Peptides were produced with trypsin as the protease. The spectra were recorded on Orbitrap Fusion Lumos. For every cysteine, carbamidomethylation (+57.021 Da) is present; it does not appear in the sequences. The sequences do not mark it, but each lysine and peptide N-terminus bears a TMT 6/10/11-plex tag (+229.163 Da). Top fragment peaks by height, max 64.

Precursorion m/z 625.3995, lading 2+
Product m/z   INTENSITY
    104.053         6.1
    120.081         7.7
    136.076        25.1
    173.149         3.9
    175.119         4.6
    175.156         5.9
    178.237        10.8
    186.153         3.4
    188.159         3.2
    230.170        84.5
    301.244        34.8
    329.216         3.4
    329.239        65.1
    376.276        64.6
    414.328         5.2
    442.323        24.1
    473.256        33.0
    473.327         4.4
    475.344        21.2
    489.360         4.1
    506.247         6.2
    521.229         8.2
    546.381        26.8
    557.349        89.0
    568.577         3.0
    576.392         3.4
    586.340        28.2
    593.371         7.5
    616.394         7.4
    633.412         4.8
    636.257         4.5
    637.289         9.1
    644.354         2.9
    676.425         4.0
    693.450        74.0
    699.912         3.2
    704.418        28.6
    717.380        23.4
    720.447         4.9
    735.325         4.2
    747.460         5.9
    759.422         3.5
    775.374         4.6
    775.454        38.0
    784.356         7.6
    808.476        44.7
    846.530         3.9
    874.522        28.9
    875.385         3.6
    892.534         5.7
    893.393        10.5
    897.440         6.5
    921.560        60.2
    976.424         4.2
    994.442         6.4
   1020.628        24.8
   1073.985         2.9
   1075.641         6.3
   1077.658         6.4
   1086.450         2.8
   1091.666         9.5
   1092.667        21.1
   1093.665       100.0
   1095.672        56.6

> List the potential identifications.
VIDFAVK
Probability: 99%

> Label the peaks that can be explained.
F immonium at 120.081, whole tag at 230.170, a1 at 301.244, b1 at 329.239, y1 at 376.276, a2 at 414.328, b2 at 442.323, y2 at 475.344, y3 at 546.381, b3 at 557.349, prec-H2O++ at 616.394, y4-NH3 at 676.425, y4 at 693.450, b4 at 704.418, a5 at 747.460, b5 at 775.454, y5 at 808.476, a6 at 846.530, b6 at 874.522, y6 at 921.560

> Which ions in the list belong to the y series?
y1, y2, y3, y4, y5 and y6.